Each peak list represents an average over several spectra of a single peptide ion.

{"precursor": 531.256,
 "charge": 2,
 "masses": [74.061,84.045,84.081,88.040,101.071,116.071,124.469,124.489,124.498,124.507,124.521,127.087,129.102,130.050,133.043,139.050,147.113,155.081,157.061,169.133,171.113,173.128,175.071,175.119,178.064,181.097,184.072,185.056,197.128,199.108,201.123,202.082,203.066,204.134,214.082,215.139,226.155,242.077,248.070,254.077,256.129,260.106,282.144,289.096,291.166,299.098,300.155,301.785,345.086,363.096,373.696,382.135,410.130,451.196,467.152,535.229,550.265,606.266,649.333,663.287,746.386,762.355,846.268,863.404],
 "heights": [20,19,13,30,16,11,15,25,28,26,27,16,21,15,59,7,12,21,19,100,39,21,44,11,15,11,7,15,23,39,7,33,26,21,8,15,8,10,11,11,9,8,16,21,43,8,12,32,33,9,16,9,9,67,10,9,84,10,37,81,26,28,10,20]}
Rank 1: TPTVGAAC(cam)ER
Match confidence: high
Modifications: carbamidomethylation on C8
Formula: C42H72N14O16S
Calculated mass: 1060.4971 Da
Cleavages seen: 6 of 9
Order not shown by the fragments: T1-P2, A7-E9
Matched peaks: 74.061 [a(1)] | 84.045 [E-H2O immonium] | 133.043 [C(cam) immonium] | 171.113 [a(2)] | 175.119 [y(1)] | 181.097 [b(2)-H2O] | 199.108 [b(2)] | 282.144 [b(3)-H2O] | 300.155 [b(3)] | 535.229 [y(4)] | 606.266 [y(5)] | 663.287 [y(6)] | 762.355 [y(7)] | 863.404 [y(8)]

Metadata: The material is from Escherichia coli. Dissociation method: HCD.